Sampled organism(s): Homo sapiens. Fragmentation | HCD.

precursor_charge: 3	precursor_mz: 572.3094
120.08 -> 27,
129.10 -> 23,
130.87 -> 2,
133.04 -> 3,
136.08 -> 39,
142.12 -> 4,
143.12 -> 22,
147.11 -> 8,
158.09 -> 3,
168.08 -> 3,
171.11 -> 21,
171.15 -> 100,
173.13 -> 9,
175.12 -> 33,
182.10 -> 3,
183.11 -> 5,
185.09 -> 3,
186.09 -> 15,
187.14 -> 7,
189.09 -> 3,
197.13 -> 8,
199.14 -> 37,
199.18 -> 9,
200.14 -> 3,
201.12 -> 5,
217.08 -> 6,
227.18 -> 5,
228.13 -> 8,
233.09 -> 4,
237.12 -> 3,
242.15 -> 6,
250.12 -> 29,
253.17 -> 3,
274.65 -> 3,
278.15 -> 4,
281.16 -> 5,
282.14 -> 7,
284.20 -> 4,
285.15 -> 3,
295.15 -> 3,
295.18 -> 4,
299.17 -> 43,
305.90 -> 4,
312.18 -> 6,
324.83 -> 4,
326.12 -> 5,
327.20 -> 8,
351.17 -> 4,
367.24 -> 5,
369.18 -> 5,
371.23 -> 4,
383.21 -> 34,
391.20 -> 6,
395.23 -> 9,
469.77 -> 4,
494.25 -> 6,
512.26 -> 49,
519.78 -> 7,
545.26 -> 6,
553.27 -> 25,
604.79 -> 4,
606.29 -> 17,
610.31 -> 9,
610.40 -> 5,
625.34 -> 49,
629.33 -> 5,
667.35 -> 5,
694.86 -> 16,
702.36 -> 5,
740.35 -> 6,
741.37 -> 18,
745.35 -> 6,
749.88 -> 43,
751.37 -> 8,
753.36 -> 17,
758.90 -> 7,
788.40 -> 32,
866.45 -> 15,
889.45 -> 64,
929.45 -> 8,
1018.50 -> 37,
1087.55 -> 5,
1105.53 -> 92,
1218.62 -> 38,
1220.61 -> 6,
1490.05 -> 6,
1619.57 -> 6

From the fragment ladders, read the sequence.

The precursor sits at m/z 572.3094 with charge 3+, so the neutral mass is 1713.906 Da.

y ions read from the C-terminal end; the starting point is water plus a proton (19.018):
y1 175.12: +156.10 = R
y2 312.18: +137.06 = H
y3 383.21: +71.03 = A
y4 512.26: +129.05 = E
y5 625.34: +113.08 = L/I
y6 788.40: +163.06 = Y
y7 889.45: +101.05 = T
y8 1018.50: +129.05 = E
y9 1105.53: +87.03 = S
y10 1218.62: +113.09 = L/I
Step from the final y ion to the whole peptide (MH+): 496.29 = a gap of unknown composition

b fragments, read from the N-terminus, starting with one proton (1.007):
b2 199.14: +198.13 = a mass that would fit V + V
b3 327.20: +128.06 = Q

From b 327.20, y 1218.62 and the neutral mass: 170.10 = tentatively A + V, or G + L/I, order unknown

The steps fix [198.13]Q[170.10]LSETYLEAHR, where a mass stands for residues that they leave open. L is written for L/I.

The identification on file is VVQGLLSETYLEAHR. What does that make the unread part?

198.13 = VV (calculated 198.137)
170.10 = GL (calculated 170.106)
The peptide's calculated mass is 1713.905 Da.

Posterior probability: 99%
Ions assigned: 171.15 -> a2 | 1105.53 -> y9 | 889.45 -> y7 | 512.26 -> y4 | 625.34 -> y5 | 299.17 -> int QGL | 749.88 -> y13-H2O++ | 136.08 -> Y immonium | 1218.62 -> y10 | 1018.50 -> y8 | 199.14 -> b2 | 383.21 -> y3 | 175.12 -> y1 | 788.40 -> y6 | 553.27 -> y9++ | 143.12 -> int GL-CO | 171.11 -> int GL | 694.86 -> y12++ | 186.09 -> int QG | 173.13 -> int LS-CO | 199.18 -> int LL-CO | 228.13 -> int VQ | 327.20 -> b3 | 758.90 -> y13++ | 312.18 -> y2 | 217.08 -> int SE | 494.25 -> y4-H2O | 201.12 -> int LS | 227.18 -> int LL | 183.11 -> int LS-H2O | 371.23 -> int GLLS | 284.20 -> int GLL | 285.15 -> int VQG | 295.15 -> y2-NH3 | 189.09 -> int SE-CO | 158.09 -> y1-NH3 | 200.14 -> int VQ-CO